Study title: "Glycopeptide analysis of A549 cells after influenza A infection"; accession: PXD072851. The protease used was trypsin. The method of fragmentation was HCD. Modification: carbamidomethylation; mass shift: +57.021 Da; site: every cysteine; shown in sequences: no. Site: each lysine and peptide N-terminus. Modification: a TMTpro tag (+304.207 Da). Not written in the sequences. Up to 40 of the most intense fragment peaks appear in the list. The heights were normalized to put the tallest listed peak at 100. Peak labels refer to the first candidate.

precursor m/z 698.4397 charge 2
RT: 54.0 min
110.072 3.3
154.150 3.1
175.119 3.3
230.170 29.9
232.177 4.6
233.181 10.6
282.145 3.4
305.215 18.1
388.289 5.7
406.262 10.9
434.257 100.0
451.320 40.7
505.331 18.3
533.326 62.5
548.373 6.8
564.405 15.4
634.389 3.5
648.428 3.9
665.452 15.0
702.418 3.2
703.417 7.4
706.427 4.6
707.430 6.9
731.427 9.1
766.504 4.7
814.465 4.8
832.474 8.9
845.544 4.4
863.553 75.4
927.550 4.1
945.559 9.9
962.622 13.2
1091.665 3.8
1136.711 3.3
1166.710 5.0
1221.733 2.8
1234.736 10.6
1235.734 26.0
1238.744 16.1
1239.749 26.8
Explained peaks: 305.215 -> tag ion, 406.262 -> a1, 434.257 -> b1, 451.320 -> y1, 505.331 -> a2, 533.326 -> b2, 564.405 -> y2, 648.428 -> y3-NH3, 665.452 -> y3, 731.427 -> b4, 766.504 -> y4, 814.465 -> b5-H2O, 832.474 -> b5, 845.544 -> y5-H2O, 863.553 -> y5, 927.550 -> b6-H2O, 945.559 -> b6, 962.622 -> y6
Potential peptides:
* EVPTTLK [99%]
Chemical formula: C51[13C]14H112N10[15N]4O18
Monoisotopic mass: 1394.8630 Da
Intensity explained: 69%
Bond coverage: 6 of 6
Organism: Homo sapiens
Measured neutral mass: 1394.865 Da
Stretches of unproven order: none